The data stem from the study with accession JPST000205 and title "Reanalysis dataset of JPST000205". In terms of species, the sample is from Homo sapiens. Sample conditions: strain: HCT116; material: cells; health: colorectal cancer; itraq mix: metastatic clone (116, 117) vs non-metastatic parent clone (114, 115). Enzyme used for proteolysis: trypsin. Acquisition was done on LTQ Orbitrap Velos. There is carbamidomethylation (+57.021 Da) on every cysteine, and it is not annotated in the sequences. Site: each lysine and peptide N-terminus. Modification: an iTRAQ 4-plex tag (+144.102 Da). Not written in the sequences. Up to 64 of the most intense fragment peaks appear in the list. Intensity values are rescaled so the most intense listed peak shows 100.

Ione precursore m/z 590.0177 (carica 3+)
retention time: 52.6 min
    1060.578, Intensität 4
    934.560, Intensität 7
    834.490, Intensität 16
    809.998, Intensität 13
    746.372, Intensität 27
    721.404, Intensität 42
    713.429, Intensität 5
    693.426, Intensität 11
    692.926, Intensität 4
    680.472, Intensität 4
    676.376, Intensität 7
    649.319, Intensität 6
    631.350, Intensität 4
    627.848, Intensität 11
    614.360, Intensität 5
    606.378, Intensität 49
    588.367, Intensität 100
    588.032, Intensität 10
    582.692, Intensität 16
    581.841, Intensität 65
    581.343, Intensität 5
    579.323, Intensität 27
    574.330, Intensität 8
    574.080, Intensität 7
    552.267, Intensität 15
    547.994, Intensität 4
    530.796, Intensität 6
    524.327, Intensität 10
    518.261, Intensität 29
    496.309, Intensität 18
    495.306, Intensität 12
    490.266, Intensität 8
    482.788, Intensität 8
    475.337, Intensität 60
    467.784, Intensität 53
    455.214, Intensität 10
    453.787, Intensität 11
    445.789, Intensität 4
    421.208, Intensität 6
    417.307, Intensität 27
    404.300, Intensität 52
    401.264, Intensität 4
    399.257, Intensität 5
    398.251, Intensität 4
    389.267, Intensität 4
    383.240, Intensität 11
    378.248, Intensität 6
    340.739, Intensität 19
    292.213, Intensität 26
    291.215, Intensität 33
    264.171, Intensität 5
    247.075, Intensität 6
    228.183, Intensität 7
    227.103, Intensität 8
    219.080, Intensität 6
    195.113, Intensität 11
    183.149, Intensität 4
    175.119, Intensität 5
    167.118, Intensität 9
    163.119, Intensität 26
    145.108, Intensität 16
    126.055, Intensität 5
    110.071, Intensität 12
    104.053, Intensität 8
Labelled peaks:
104.053  M immonium
167.118  internal PP-CO
195.113  internal PP
219.080  internal DM-CO
227.103  internal PE
247.075  internal DM
291.215  y1
404.300  y2
417.307  b1
421.208  internal PPPE
455.214  internal PELD
467.784  b6++
475.337  y3
518.261  internal PPPPE
524.327  b7++
530.796  y8++
552.267  internal PPELD
579.323  y9++
581.841  b8++
588.367  y4-H2O
606.378  y4
627.848  y10++
631.350  internal PPPPEL
649.319  internal PPPELD
676.376  y11++
721.404  y5
834.490  y6
934.560  b6
1060.578  y8
Proposed peptide: KPPPPELDMAIK
Confidence: 0.99
Molecular formula: C73[13C]9H138N17[15N]3O20S | Monoisotopic mass: 1767.0330 Da | Explained intensity: 67% | Backbone bonds with an ion: 10 of 11 | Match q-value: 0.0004 | Protein's organism: Homo sapiens | Order not shown by the fragments: P5-E6